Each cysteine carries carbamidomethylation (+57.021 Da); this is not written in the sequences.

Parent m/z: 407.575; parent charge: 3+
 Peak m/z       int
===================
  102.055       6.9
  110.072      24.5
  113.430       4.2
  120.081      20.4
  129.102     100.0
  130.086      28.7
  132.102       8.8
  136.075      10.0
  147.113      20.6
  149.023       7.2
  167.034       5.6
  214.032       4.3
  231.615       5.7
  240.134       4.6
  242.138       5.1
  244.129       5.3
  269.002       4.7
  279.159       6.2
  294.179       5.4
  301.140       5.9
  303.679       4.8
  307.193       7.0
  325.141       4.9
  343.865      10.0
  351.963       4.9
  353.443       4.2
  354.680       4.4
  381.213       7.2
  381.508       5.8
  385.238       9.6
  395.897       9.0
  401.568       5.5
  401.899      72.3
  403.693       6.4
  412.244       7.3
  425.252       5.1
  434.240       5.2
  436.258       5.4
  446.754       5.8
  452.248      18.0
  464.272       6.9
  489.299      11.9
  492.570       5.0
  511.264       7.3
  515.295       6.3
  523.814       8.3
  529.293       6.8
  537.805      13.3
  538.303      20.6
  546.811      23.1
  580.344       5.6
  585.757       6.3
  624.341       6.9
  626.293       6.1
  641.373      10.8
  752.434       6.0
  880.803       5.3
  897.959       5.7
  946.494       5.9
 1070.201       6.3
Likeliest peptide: KN(+0.98)RQIKASFK
Match probability: 98%
Formula: C54H93N17O15; Backbone bonds with an ion: 7 of 9; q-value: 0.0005; Organism: Homo sapiens; Order not shown by the fragments: R3-I5
Fragment annotation:
imm(F) 120.081
y1-H2O 129.102
y1-NH3 130.086
y1 147.113
b2 244.129
y2 294.179
y3 381.213
b6++ 385.238
prec-H2O+++ 401.568
prec-NH3+++ 401.899
b7-NH3++ 412.244
y4-H2O 434.240
y4 452.248
b8++ 464.272
y8++ 489.299
b4-NH3 511.264
b9-NH3++ 529.293
b9++ 537.805
y9-NH3++ 538.303
y9++ 546.811
y5 580.344
b5-NH3 624.341
b5 641.373
b6-NH3 752.434

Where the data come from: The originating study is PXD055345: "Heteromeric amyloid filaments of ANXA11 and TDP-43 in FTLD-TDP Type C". organism=Homo sapiens. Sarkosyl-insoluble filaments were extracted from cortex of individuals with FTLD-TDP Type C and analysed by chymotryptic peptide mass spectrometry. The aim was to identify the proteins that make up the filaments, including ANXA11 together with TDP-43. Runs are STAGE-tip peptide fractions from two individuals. Experimental condition: material: prefrontal cortex, sarkosyl-insoluble filament extract; clinical group: FTLD-TDP type C; extract: sarkosyl-insoluble, chymotrypsin digest; fraction: 5. Proteolytic enzyme: chymotrypsin. Data were collected with HCD fragmentation on Q Exactive Plus.